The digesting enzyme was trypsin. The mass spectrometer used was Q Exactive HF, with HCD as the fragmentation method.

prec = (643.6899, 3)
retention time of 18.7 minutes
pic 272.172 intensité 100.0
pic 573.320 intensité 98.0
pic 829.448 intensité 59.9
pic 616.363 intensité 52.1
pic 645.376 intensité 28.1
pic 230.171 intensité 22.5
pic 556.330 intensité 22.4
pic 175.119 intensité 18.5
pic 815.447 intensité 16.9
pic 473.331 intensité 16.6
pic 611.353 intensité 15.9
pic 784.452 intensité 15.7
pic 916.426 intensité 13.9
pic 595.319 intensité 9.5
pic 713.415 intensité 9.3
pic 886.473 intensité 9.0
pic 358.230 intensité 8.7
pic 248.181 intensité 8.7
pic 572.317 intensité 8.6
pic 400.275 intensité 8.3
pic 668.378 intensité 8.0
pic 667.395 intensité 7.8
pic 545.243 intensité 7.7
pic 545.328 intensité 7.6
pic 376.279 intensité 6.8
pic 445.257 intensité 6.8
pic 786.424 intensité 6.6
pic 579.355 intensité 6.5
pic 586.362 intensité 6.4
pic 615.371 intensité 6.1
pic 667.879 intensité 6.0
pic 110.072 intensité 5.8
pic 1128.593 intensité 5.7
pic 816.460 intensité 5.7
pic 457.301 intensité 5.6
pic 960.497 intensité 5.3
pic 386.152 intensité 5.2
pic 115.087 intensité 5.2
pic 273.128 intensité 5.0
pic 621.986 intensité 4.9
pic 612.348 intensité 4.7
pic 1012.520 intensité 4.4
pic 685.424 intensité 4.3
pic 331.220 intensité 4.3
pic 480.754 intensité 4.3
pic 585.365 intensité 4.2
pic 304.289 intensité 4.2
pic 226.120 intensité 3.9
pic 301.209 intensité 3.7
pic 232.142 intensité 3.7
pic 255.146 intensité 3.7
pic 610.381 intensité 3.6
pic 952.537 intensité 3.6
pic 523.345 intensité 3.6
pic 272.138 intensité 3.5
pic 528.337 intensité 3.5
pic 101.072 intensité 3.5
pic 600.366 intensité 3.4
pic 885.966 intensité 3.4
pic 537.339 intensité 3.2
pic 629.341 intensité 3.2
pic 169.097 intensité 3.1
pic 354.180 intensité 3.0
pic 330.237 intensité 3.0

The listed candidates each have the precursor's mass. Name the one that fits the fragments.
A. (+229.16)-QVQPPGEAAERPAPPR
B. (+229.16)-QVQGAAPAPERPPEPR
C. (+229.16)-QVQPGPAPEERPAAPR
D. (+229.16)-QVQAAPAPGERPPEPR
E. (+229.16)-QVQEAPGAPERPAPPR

Candidate B, (+229.16)-QVQGAAPAPERPPEPR. In terms of matched b and y ions, the counts are 7 for A, 12 for B, 8 for C, 9 for D and 7 for E.

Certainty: secure, 99%
What each peak is:
m/z 101.072: immonium Q
m/z 175.119: y1
m/z 230.171: intact tag
m/z 255.146: y2-NH3
m/z 272.172: y2
m/z 330.237: a1
m/z 358.230: b1
m/z 457.301: b2
m/z 480.754: y8-NH3^2+
m/z 585.365: b3
m/z 595.319: y5
m/z 667.879: b11^2+
m/z 668.378: b11^2+ isotope
m/z 685.424: a5
m/z 713.415: b5
m/z 784.452: b6
m/z 786.424: y15^2+
m/z 829.448: b14^2+
m/z 952.537: b8
m/z 960.497: y8-NH3
m/z 1128.593: y10-NH3